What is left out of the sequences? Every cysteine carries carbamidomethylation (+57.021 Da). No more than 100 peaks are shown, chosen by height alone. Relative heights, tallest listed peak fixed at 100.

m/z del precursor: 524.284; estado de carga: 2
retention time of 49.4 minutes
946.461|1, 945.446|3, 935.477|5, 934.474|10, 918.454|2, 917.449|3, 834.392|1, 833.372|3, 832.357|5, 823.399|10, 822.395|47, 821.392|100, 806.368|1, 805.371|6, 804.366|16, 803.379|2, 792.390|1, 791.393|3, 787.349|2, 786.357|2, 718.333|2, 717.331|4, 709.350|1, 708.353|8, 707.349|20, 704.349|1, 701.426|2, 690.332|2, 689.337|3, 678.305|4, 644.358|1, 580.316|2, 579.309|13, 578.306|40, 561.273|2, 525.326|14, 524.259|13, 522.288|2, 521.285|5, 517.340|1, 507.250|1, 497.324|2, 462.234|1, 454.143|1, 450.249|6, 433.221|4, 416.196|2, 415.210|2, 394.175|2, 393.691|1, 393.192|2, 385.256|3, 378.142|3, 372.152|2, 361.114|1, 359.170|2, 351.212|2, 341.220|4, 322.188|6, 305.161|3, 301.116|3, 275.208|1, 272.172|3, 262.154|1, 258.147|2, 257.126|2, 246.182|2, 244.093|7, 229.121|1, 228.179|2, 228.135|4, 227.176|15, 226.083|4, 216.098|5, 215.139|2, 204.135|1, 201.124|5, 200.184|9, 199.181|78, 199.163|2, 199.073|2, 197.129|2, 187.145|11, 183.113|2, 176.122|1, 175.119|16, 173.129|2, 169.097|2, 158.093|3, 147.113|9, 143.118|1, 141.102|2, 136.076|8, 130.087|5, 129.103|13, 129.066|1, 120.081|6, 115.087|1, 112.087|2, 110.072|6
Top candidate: LINEGAQFR
Reliability: 99%
Modified residues: none
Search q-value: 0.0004
Protein: Presequence protease, mitochondrial (A0A8R2AIX7)
Residues: 670-678
Assignments: 112.09 is imm. R-NH3, 120.08 is imm. F, 129.07 is GA internal, 158.09 is y1-NH3, 175.12 is y1, 176.12 is y1 M+1, 199.18 is a2, 200.18 is a2 M+1, 216.10 is NE-CO internal, 226.08 is NE-H2O internal, 227.18 is b2, 228.14 is IN internal, 228.18 is b2 M+1, 244.09 is NE internal, 257.13 is GAQ internal, 301.12 is NEG internal, 305.16 is y2-NH3, 322.19 is y2, 341.22 is b3, 372.15 is NEGA internal, 433.22 is y3-NH3, 450.25 is y3, 521.29 is y4, 522.29 is y4 M+1, 578.31 is y5, 579.31 is y5 M+1, 580.32 is y5 M+2, 689.34 is y6-H2O, 707.35 is y6, 708.35 is y6 M+1, 709.35 is y6 M+2, 803.38 is y7-H2O, 804.37 is y7-NH3, 805.37 is y7-NH3 M+1, 806.37 is y7-NH3 M+2, 821.39 is y7, 822.40 is y7 M+1, 823.40 is y7 M+2, 917.45 is y8-NH3, 918.45 is y8-NH3 M+1, 934.47 is y8, 935.48 is y8 M+1

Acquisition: This one is from Bombyx mori. The sample: material: whole animal; time: pupa, day 3 post-pupation; stage: pupa. Cleavage enzyme: trypsin. Mass spectrometer Orbitrap Exploris 480, fragmentation HCD.